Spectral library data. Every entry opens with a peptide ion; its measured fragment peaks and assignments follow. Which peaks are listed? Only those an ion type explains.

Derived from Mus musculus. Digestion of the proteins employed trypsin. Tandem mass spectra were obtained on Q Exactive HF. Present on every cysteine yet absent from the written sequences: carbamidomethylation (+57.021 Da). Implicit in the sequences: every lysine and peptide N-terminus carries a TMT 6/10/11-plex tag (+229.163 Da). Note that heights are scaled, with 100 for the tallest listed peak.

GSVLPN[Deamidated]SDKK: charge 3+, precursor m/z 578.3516
230.170  100 whole tag
376.275  38 y1
473.292  22 b3
445.297  15 a3
586.376  14 b4
374.223  13 b2
367.270  11 y2++
468.299  10 y4++
287.191  10 b1
715.418  9 y9-NH3++
574.339  8 y6++
798.455  5 b6
558.382  4 a4
525.813  3 y5++
346.228  3 a2
259.196  3 a1
733.532  2 y2
Estimated confidence: almost certain